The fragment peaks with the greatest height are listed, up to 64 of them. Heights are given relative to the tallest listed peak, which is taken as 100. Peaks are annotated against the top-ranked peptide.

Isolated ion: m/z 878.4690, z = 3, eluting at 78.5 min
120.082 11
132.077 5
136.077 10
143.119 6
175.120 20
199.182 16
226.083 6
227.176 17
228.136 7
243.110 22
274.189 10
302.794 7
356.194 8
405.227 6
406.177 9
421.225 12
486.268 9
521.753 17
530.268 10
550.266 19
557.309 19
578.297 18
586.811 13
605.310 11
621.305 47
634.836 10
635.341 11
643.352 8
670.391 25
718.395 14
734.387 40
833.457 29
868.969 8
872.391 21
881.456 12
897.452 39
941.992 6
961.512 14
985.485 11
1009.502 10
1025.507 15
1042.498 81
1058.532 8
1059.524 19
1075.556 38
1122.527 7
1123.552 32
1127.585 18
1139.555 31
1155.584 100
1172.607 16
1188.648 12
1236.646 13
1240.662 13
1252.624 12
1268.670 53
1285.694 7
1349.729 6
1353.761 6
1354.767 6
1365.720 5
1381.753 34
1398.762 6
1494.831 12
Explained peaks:
ion	m/z
y1	175.12
y2	274.19
y3	421.23
y4	550.27
y5	621.31
y6	734.39
y7	897.45
y8	1025.51
y9	1139.56
y10	1252.62
y11	1365.72
b7	872.39
b8	985.49
b9	1042.50
b9^2	521.75
b10	1155.58
b10^2	578.30
b11	1268.67
b11^2	634.84
b12	1381.75
b13	1494.83
b15^2	868.97
y4-CH4SO	486.27
y5-CH4SO	557.31
y6-CH4SO	670.39
y7-CH4SO	833.46
y8-CH4SO	961.51
y9-CH4SO	1075.56
y9-NH3	1122.53
y10-CH4SO	1188.65
b16-NH3^2	941.99
a10	1127.59
a12	1353.76
internal-II-CO	199.18
internal-II	227.18
internal-LN	228.14
internal-NQ	243.11
internal-INQ	356.19
immonium F	120.08
immonium Y	136.08
b11^2 isotope	635.34
a12 isotope	1354.77
ID: [Gln->pyro-Glu]-QFLNRDDIGIILINQYIAEM[Oxidation]VR
Reliability: 99%
Chemical formula: C118H189N31O35S | Backbone bonds with an ion: 15 of 21 | Neutral mass: 2632.385 Da | Residues the ladder does not order: Q1-D7

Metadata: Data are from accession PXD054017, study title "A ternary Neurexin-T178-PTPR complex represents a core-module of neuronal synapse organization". Species listed for the study: Mus musculus and Rattus norvegicus. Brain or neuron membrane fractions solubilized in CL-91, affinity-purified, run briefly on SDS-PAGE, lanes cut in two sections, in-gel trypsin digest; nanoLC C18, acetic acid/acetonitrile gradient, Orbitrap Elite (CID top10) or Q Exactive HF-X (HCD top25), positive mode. The peptides come from proteins digested with trypsin. Tandem mass spectra were obtained by HCD.